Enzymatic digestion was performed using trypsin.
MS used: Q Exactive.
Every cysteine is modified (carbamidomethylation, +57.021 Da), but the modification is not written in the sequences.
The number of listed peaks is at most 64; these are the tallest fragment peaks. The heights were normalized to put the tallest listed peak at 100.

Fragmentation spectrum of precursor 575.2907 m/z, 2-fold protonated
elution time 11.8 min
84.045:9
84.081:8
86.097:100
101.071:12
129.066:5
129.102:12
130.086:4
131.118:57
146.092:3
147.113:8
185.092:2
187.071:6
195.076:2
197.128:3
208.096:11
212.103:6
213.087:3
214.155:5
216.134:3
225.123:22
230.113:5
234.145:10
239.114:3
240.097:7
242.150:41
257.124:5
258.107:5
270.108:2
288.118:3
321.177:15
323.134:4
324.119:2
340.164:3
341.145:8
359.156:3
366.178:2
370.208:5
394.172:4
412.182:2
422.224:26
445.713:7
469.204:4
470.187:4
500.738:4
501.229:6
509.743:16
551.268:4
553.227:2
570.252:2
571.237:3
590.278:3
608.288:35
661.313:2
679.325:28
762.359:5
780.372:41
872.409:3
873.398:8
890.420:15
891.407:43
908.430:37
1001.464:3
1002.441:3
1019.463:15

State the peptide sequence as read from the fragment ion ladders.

Precursor neutral mass is 1148.567 Da (m/z 575.2907, charge state 2+).

y series from the C-terminal end, starting value H2O + H+ (19.018):
y1 147.113: +128.095 = K
y2 234.145: +87.032 = S
y3 321.177: +87.032 = S
y4 422.224: +101.047 = T
y5 551.268: +129.044 = E
y6 608.288: +57.020 = G
y7 679.325: +71.037 = A
y8 780.372: +101.047 = T
y9 908.430: +128.058 = Q
Delta mass, final y ion to intact peptide (MH+): 241.14 = a gap that fits L/I + Q (order open)

b-ion ladder, read starting at the N-terminus, from a single proton (1.007):
b2 242.150: +241.143 = a gap that fits L/I + Q (order open)
b3 370.208: +128.058 = Q

Partial sequence: <241.143>QTAGETSSK.

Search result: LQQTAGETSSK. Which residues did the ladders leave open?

Gap 241.143 -> LQ (241.143)
Peptide mass: 1148.567 Da (calculated).

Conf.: 0.99
Peak annotations: y1 at 147.11, y2 at 234.15, y3 at 321.18, y4 at 422.22, y5 at 551.27, y6 at 608.29, y7 at 679.33, y7++ at 340.16, y8 at 780.37, y9 at 908.43, b2 at 242.15, b3 at 370.21, y1-H2O at 129.10, y1-NH3 at 130.09, y2-H2O at 216.13, y6-H2O at 590.28, y7-H2O at 661.31, y8-H2O at 762.36, y9-H2O at 890.42, y9-NH3 at 891.41, y9-H2O++ at 445.71, y10-NH3 at 1019.46, y10-H2O++ at 509.74, b2-NH3 at 225.12, a2 at 214.16, internal AG at 129.07, internal GE at 187.07, internal QT-H2O at 212.10, internal QT at 230.11, internal AGE-H2O at 240.10, internal QQ at 257.12, internal AGE at 258.11, internal GET-H2O at 270.11, internal GET at 288.12, internal TAGE at 359.16, E-H2O immonium at 84.05, K-NH3 immonium at 84.08, L/I immonium at 86.10, Q immonium at 101.07